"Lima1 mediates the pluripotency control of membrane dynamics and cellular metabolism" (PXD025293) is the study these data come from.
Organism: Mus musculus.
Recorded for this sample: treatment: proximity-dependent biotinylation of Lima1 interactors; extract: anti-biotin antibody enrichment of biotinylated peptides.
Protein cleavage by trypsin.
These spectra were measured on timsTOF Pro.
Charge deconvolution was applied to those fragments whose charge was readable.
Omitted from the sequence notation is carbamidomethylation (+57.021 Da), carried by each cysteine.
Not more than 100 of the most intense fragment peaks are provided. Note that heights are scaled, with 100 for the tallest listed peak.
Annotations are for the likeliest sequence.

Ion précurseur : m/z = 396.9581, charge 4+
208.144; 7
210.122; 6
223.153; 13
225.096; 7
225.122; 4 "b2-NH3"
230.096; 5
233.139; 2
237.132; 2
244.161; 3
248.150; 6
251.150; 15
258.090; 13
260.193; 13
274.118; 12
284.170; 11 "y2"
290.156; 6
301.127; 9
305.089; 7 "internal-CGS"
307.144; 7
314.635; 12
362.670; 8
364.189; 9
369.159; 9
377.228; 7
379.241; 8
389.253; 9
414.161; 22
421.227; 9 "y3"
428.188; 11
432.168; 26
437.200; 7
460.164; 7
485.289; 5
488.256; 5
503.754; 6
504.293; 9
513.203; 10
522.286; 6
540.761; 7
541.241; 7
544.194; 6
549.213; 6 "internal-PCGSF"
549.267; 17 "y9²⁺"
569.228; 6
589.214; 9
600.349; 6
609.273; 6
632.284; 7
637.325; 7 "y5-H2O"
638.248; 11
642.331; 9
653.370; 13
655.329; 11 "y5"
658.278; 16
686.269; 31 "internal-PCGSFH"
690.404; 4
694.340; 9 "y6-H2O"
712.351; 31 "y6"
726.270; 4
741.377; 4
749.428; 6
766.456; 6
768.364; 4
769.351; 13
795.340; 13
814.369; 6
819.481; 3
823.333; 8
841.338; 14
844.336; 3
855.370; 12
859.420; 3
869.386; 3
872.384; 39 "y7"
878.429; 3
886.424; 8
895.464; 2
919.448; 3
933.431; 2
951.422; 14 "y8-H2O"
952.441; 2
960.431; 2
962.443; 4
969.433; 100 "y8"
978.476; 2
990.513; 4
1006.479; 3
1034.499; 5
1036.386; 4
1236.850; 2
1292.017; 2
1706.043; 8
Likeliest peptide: IQVFKPCGSFHHK [0.99]
Modifications: only the fixed ones; Monoisotopic mass: 1583.8031 Da; Bond coverage: 7 of 12; Taxon: Mus musculus; Neutral mass: 1583.803 Da